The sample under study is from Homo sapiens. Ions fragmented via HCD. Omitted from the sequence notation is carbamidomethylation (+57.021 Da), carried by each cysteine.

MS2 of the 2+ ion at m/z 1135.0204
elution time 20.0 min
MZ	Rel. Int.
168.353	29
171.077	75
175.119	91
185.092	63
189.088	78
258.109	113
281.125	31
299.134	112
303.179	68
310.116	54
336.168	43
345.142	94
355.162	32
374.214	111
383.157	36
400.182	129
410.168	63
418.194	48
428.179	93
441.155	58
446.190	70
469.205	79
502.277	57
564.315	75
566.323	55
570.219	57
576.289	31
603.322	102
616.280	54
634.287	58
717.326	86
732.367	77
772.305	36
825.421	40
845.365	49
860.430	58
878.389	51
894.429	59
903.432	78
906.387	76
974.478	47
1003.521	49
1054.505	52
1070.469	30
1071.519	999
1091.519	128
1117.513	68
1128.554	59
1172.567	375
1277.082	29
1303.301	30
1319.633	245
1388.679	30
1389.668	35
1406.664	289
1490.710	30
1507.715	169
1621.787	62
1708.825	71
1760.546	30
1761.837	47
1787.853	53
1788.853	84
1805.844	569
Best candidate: TSSSTPSNTSFTPNQETQAQR
Reliability: confident
Calculated mass: 2268.0254 Da
Error: +0.4 ppm
Bonds covered: 15 of 20
From protein: Myeloid cell nuclear differentiation antigen (MNDA, P41218)
Location: 178-198
Organism: Homo sapiens
Observed mass: 2268.026 Da
Fragment assignments: 1071.519 (y_9), 1805.844 (y_16), 1172.567 (y_10), 1406.664 (y_12), 1319.633 (y_11), 1507.715 (y_13), 400.182 (internal TPSN), 258.109 (b_3-H2O), 299.134 (internal PSN), 374.214 (y_3), 603.322 (y_5), 345.142 (b_4-H2O), 175.119 (y_1), 1788.853 (y_16-H2O isotope), 469.205 (internal PNQE), 903.432 (y_16 2+), 189.088 (b_2), 732.367 (y_6), 171.077 (b_2-H2O), 446.190 (b_5-H2O), 303.179 (y_2), 185.092 (internal PS), 894.429 (y_16-H2O 2+), 860.430 (y_7), 634.287 (internal PSNTSF), 502.277 (y_4), 1787.853 (y_16-H2O), 1054.505 (y_9-NH3), 845.365 (b_9-H2O), 974.478 (y_8), 281.125 (internal PSN-H2O), 1490.710 (y_13-NH3), 1388.679 (y_12-H2O)